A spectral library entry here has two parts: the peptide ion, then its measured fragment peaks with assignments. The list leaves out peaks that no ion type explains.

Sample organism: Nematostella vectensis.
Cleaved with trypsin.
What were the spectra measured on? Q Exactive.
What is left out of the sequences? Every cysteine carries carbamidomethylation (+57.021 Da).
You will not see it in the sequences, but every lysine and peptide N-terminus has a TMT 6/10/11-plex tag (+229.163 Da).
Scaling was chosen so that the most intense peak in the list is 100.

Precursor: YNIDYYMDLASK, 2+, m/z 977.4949
104.052|2 Imm-M, 136.074|10 Imm-Y, 228.131|2 int NI, 230.167|100 intact tag, 365.234|11 a1, 376.271|28 y1, 393.228|21 b1, 410.132|2 int YMD,
463.302|26 y2, 479.276|5 a2, 507.270|29 b2, 534.338|16 y3, 592.358|10 a3, 620.352|8 b3, 647.421|27 y4, 735.378|45 b4,
762.445|9 y5, 870.444|3 a5, 893.484|8 y6, 898.439|13 b5, 1033.509|3 a6, 1056.548|7 y7, 1061.501|8 b6, 1192.531|3 b7,
1219.607|10 y8, 1307.564|13 b8, 1334.634|4 y9, 1420.644|3 b9
Certainty: highly likely, 90%